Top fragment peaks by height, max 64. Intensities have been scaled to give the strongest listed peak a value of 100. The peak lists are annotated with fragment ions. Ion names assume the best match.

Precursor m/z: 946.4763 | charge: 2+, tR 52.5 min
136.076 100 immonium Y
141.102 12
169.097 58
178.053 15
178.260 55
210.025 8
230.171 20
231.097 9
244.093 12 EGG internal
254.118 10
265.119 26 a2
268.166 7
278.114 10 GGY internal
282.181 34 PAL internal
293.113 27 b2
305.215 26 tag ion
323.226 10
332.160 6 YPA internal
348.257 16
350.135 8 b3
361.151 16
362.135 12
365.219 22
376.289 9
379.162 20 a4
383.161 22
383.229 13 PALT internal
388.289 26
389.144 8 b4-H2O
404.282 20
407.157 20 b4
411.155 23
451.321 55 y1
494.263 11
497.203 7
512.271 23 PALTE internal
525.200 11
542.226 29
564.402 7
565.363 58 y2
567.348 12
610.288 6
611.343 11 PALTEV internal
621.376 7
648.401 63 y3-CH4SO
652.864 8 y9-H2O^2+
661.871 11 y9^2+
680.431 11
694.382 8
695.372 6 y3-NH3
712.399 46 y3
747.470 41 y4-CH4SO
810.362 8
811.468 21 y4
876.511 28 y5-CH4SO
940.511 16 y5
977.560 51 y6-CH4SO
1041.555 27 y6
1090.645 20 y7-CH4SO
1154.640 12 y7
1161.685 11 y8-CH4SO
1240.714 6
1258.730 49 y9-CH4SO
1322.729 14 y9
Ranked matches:
* YEGGYPALTEVM(ox)NK(tmtpro) | confident, 99%
Modified residues: oxidation on M12 and a TMTpro tag on K14
Monoisotopic mass: 1890.9358 Da
Intensity explained: 64%
Backbone bonds with an ion: 11 of 13
Protein match: Protein NipSnap homolog 2 (Nipsnap2, O55126)
Location: 125-138
Protein's organism: Mus musculus
Order taken from the database: Y1-E2, P6-A7

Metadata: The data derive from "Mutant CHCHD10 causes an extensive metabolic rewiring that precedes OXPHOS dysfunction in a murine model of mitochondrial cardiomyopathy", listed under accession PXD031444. The sample material stems from Mus musculus. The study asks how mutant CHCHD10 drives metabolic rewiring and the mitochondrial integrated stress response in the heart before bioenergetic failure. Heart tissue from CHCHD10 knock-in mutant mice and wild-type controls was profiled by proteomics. Conditions of this sample: material: heart. Proteolysis: trypsin. MS/MS on Orbitrap Fusion Lumos, fragmentation by HCD.